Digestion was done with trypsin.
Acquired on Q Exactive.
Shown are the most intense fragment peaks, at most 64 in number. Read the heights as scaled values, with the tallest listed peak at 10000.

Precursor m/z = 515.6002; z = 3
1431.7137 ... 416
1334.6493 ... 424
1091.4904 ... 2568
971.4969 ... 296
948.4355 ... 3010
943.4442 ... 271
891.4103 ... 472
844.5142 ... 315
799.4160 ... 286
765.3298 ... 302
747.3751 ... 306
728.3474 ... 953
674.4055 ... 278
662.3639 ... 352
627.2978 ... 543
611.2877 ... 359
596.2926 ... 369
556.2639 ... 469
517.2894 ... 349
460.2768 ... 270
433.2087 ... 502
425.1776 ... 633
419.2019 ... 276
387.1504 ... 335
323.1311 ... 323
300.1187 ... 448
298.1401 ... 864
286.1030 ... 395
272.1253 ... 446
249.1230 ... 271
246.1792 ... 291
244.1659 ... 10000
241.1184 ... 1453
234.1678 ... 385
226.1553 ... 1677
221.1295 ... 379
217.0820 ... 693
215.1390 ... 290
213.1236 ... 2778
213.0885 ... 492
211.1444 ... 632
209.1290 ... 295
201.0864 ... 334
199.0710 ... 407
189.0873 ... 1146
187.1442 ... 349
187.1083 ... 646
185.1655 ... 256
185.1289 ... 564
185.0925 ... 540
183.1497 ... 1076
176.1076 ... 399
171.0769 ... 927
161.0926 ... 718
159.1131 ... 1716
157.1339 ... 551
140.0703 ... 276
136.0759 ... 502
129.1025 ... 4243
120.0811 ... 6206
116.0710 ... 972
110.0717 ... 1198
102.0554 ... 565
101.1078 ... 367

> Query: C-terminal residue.
Lysine, i.e. K.

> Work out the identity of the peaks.
244.1659 = y(2), 662.3639 = y(5), 799.4160 = y(6), 971.4969 = y(8), 596.2926 = y(10)++, 1334.6493 = y(11), 1431.7137 = y(12), 211.1444 = b(2), 129.1025 = y(1)-H2O, 226.1553 = y(2)-H2O, 728.3474 = b(7)-H2O, 433.2087 = b(8)-H2O++, 183.1497 = a(2), 298.1401 = int(PE[Methyl]G), 419.2019 = int(FRD), 556.2639 = int(HFRD), 101.1078 = imm. K, 110.0717 = imm. H, 120.0811 = imm. F, 136.0759 = imm. Y

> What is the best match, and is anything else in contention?
LPE[Methyl]GYTAHFRDPK
Estimated probability: 90%
Other possibilities: none

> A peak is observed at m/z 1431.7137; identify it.
Assignment for m/z 1431.7137: y(12), i.e. the last 12 residues (PEGYTAHFRDPK), charge 1+.

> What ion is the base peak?
It is y(2) at m/z 244.1659: the last 2 residues (PK), charge 1+.

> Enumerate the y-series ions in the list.
y2, y5, y6, y8, y10, y11 and y12.